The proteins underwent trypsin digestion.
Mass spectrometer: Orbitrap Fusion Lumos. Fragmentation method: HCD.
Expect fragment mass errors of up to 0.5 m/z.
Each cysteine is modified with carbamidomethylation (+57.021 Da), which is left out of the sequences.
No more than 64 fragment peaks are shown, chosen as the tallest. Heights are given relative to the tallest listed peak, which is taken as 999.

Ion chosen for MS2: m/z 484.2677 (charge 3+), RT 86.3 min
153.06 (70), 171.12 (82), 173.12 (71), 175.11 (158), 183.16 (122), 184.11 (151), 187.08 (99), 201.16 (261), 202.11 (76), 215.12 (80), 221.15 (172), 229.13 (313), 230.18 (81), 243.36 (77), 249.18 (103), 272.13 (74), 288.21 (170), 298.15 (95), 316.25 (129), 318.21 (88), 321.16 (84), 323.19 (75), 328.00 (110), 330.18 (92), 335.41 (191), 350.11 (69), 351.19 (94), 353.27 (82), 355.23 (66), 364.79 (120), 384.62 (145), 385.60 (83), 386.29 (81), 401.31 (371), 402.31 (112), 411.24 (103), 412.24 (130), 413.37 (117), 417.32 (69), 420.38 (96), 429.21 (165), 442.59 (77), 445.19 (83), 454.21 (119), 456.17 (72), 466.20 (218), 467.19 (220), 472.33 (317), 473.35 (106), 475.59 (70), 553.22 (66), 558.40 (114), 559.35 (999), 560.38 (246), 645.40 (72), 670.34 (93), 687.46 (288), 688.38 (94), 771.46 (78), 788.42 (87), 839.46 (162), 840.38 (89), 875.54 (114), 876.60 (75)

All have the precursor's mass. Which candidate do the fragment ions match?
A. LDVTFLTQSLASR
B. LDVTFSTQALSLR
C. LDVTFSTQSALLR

C - LDVTFSTQSALLR. Matched ions (b and y): 5 for A, 9 for B and 12 for C.

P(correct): 99%
Explained peaks: 559.35 y5, 401.31 y3, 472.33 y4, 229.13 b2, 687.46 y6, 201.16 a2 or y3(2+), 560.38 y5 13C, 288.21 y2, 429.21 b4, 175.11 y1, 875.54 y8, 402.31 y3 13C, 473.35 y4 13C, 411.24 b4-H2O, 688.38 y6 13C, 788.42 y7, 771.46 y7-NH3, 876.60 y8 13C, 323.19 b6-H2O(2+), 645.40 b6-H2O